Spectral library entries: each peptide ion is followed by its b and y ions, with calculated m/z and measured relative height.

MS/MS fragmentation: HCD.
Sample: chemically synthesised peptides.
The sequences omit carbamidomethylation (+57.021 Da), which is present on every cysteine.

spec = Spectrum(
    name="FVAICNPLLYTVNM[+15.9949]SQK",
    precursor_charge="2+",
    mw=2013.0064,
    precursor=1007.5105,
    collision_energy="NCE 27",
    mz_values=[147.113, 247.144, 318.181, 362.203, 431.265, 509.239, 591.296, 623.282, 655.345, 705.339, 712.366, 722.350, 792.381, 802.392, 823.398, 848.923, 884.442, 915.476, 986.461, 1028.560, 1099.545, 1191.623, 1212.629, 1292.671, 1309.682, 1423.725, 1583.756, 1696.840, 1767.877],
    intensity_values=[1, 28, 66, 8, 13, 5, 6, 24, 12, 11, 2, 12, 4, 4, 44, 2, 5, 8, 69, 6, 28, 4, 10, 5, 100, 36, 42, 5, 6],
    label=["y1", "b2", "b3", "y3", "b4", "y4", "b5", "y5", "y11++", "b6", "y12++", "y6", "y13++", "b7", "y7", "y14++", "y15++", "b8", "y8", "b9", "y9", "b10", "y10", "b11", "y11", "y12", "y13", "y14", "y15"]
)

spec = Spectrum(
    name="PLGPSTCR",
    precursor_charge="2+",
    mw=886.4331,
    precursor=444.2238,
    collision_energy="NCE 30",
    mz_values=[175.119, 211.144, 268.166, 310.645, 335.150, 339.155, 395.697, 436.197, 523.229, 620.282, 677.304, 790.388],
    intensity_values=[2, 16, 7, 7, 1, 2, 1, 1, 4, 17, 100, 30],
    label=["y1", "b2", "b3", "y5++", "y2", "y6++", "y7++", "y3", "y4", "y5", "y6", "y7"]
)

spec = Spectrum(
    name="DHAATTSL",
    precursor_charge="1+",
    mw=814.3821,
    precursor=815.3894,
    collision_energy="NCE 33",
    mz_values=[253.093, 324.130, 395.167, 496.215, 597.263, 684.295, 700.362],
    intensity_values=[62, 100, 66, 26, 10, 13, 12],
    label=["b2", "b3", "b4", "b5", "b6", "b7", "y7"]
)

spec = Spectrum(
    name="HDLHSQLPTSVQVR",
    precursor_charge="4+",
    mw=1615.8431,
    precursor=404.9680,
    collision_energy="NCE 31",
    mz_values=[175.119, 252.122, 253.093, 274.187, 359.667, 402.246, 416.209, 464.735, 501.314, 503.236, 515.259, 588.346, 590.268, 718.327, 831.411],
    intensity_values=[32, 2, 4, 32, 76, 100, 69, 9, 20, 10, 4, 27, 3, 12, 36],
    label=["y1", "b4++", "b2", "y2", "b6++", "y3", "b7++", "b8++", "y4", "b4", "b9++", "y5", "b5", "b6", "b7"]
)

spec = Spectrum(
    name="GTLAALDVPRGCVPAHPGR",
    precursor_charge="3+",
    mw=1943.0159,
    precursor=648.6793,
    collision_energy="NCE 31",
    mz_values=[159.076, 175.119, 272.160, 317.675, 329.193, 343.198, 414.235, 466.252, 537.289, 602.312, 606.314, 634.342, 651.846, 709.359, 765.902, 801.420, 836.939, 893.481],
    intensity_values=[9, 10, 11, 4, 8, 10, 7, 3, 2, 23, 2, 12, 43, 60, 65, 100, 77, 18],
    label=["b2", "y1", "b3", "y6++", "y3", "b4", "b5", "y4", "y5", "y11++", "b12++", "y6", "y12++", "y13++", "y14++", "y15++", "y16++", "y17++"]
)

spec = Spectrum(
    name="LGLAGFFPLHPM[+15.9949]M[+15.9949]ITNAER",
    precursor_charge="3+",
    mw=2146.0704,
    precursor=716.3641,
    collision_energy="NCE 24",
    mz_values=[171.113, 175.119, 284.197, 355.234, 412.255, 499.226, 547.752, 559.324, 721.350, 794.884, 868.418, 896.929, 932.448, 988.990, 1017.500, 1094.497],
    intensity_values=[9, 3, 33, 17, 5, 2, 5, 8, 29, 44, 32, 100, 65, 2, 9, 5],
    label=["b2", "y1", "b3", "b4", "b5", "y8++", "y9++", "b6", "y12++", "y13++", "y14++", "y15++", "y16++", "y17++", "y18++", "y9"]
)

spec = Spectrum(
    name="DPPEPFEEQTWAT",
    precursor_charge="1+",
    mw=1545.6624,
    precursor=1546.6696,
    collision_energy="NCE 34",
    mz_values=[213.087, 310.140, 377.182, 439.182, 478.230, 536.235, 606.288, 683.304, 812.346, 941.389, 1011.442, 1069.447, 1108.495, 1170.495, 1334.590, 1356.574, 1427.611, 1431.643],
    intensity_values=[51, 54, 8, 94, 5, 15, 5, 44, 90, 100, 12, 78, 30, 73, 5, 32, 20, 14],
    label=["b2", "b3", "y3", "b4", "y4", "b5", "y5", "b6", "b7", "b8", "y8", "b9", "y9", "b10", "y11", "b11", "b12", "y12"]
)